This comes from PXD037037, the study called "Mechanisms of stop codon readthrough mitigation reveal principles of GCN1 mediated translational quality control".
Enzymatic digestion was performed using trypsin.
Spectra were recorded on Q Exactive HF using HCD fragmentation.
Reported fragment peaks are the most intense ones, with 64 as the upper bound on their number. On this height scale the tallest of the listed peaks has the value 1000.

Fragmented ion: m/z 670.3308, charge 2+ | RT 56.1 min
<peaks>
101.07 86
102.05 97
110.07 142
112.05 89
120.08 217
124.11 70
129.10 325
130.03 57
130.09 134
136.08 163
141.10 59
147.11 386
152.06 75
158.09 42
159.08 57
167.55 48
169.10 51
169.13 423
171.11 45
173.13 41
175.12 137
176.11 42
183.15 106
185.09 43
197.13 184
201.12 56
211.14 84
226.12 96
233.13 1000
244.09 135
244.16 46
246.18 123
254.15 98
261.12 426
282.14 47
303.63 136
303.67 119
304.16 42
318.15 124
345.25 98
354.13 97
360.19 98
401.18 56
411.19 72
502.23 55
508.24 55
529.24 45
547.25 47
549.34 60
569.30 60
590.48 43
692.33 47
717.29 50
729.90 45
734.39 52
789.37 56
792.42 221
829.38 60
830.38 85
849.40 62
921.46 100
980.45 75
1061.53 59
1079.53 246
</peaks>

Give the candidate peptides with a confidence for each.
M[+15.9949]LGTEGGEGFVVK
Confidence in the match: 0.99

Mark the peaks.
- E immonium, 102.05
- F immonium, 120.08
- y1-H2O, 129.10
- y1-NH3, 130.09
- y1, 147.11
- int GT, 159.08
- int LG, 171.11
- b2-CH4SO, 197.13
- a2, 233.13
- int EGG, 244.09
- y2, 246.18
- b3-CH4SO, 254.15
- b2, 261.12
- b3, 318.15
- y3, 345.25
- b4-H2O, 401.18
- y5, 549.34
- y8, 792.42
- y9, 921.46
- y11-H2O, 1061.53
- y11, 1079.53